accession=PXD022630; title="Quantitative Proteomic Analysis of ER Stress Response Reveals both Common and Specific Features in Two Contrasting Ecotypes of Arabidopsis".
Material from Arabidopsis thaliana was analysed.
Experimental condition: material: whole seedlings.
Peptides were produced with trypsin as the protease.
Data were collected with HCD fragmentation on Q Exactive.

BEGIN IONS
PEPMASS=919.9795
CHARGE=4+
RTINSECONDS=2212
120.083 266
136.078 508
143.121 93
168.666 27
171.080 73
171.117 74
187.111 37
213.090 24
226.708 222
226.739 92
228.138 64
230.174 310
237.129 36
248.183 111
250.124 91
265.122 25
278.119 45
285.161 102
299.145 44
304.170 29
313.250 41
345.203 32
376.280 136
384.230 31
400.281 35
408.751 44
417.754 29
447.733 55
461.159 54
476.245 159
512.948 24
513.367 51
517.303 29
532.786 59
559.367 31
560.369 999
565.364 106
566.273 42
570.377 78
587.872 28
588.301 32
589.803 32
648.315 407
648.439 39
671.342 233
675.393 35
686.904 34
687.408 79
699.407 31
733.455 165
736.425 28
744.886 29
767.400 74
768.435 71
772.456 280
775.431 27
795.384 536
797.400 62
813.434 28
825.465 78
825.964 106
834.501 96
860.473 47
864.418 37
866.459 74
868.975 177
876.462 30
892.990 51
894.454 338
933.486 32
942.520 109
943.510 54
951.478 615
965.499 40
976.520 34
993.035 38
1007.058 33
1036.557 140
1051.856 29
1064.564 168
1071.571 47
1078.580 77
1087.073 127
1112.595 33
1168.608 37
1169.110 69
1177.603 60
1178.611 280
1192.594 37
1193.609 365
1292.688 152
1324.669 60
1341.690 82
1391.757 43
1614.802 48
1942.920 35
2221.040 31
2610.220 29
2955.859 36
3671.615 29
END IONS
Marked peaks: 120.083 [imm F], 136.078 [imm Y], 143.121 [internal GL-CO], 171.117 [internal GL], 213.090 [internal PD], 228.138 [internal LN], 230.174 [whole tag], 237.129 [internal YT-CO], 250.124 [internal NY-CO], 265.122 [internal YT], 278.119 [internal NY], 285.161 [internal GLN], 304.170 [internal FVG], 345.203 [b1], 376.280 [y1], 384.230 [internal VGLN], 560.369 [y3], 565.364 [y6²⁺], 648.315 [b4], 675.393 [y4], 686.904 [y8²⁺], 699.407 [internal EK(tmt)PD], 767.400 [a5], 768.435 [y9²⁺], 772.456 [y5], 795.384 [b5], 825.465 [y10²⁺], 825.964 [y10²⁺ M+1], 860.473 [y11-NH3²⁺], 866.459 [a6], 868.975 [y11²⁺], 876.462 [b6-H2O], 894.454 [b6], 933.486 [b7-H2O], 942.520 [y12²⁺], 951.478 [b7], 993.035 [y13²⁺], 1036.557 [y14²⁺], 1064.564 [b8], 1078.580 [y15-NH3²⁺], 1087.073 [y15²⁺], 1168.608 [y16²⁺], 1169.110 [y16²⁺ M+1], 1178.611 [b9], 1324.669 [b10-NH3], 1341.690 [b10], 1614.802 [y24-NH3²⁺]
First choice: (tmt)-DSTDFVGLNYYTSTFSNYNEK(tmt)PDPSK(tmt) (very strong, 99%)
PTMs: a TMT 6/10/11-plex tag on the N-terminus, a TMT 6/10/11-plex tag on K21 and a TMT 6/10/11-plex tag on K26; Bonds covered: 21 of 25; Measured neutral mass: 3675.889 Da; Order not shown by the fragments: S2-D4, N19-E20, P24-S25